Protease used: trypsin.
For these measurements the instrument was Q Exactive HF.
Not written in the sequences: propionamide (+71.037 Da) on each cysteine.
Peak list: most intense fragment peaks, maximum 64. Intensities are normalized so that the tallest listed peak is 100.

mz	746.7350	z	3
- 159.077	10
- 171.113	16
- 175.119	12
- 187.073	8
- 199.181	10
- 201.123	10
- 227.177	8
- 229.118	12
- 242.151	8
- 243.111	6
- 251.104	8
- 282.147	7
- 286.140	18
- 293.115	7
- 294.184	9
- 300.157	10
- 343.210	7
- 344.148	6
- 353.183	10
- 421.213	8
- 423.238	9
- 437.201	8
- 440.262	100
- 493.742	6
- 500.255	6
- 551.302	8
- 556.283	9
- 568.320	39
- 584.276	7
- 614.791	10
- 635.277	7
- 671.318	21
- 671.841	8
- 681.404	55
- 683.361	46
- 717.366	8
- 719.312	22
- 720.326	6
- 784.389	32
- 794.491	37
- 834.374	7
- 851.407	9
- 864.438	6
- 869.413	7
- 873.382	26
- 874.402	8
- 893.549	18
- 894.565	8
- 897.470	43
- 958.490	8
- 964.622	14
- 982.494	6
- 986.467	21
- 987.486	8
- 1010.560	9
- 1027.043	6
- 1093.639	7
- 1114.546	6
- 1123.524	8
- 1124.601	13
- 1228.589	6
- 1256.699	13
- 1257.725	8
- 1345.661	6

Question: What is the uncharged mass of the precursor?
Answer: The calculation (m/z − 1.00728) × 3 returns 2237.183 Da.

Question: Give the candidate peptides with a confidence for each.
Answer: GLDYYTGVIYEAVLLQPPAR (secure, 99%)

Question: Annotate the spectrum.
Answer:
175.119: y1
343.210: y3
440.262: y4
568.320: y5
681.404: y6
794.491: y7
893.549: y8
1093.639: y10
1256.699: y11
171.113: b2
286.140: b3
869.413: b8
982.494: b9
423.238: y4-NH3
282.147: internal-EAV-H2O
300.157: internal-EAV
Apparently also in the isolation window: DAFDRNPGLQNLLLDDFFK, charge 3, m/z 746.71; its peaks: b2 187.073, y2 294.184, b6 719.312, y6 784.389, b8 873.382, y7 897.470, b9 986.467, y8 1010.560, y9 1124.601